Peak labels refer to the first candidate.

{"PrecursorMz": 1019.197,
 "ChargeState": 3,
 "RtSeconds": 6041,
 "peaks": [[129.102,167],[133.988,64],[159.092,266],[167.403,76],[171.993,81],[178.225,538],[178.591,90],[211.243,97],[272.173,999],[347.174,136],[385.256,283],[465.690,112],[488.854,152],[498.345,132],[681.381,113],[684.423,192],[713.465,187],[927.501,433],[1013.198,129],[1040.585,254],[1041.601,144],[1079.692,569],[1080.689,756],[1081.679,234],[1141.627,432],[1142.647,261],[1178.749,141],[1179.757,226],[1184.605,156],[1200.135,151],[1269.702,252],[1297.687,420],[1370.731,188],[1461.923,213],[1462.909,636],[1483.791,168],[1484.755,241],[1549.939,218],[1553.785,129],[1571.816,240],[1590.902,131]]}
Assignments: 272.173 y2; 927.501 y7; 1141.627 y9; 1297.687 b11; 385.256 y3; 159.092 immonium W; 1040.585 y8; 1269.702 y10; 1484.755 y24(2+); 684.423 y5; 1370.731 y11; 1483.791 b12; 1184.605 b10; 498.345 y4; 1013.198 parent-18(3+); 1553.785 b13-17
Plausible peptides:
#1 SKPLEDQLC(cam)LLWSDTQTLQDWLLPR, probability 70%
#2 SKPLEDQLC(cam)LLWSNTQTLQDWLLPR via the M+1 peak, probability 25%
More than one sequence is compatible with the scan.

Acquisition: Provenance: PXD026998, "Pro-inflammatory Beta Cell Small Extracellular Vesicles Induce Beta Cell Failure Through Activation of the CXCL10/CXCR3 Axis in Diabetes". The origin of the sample is Mus musculus. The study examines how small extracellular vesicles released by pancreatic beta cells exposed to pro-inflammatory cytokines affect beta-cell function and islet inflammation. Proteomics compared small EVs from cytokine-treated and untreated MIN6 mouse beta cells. enzyme=trypsin. Fragmentation was carried out by HCD, with Orbitrap Fusion Lumos as the instrument.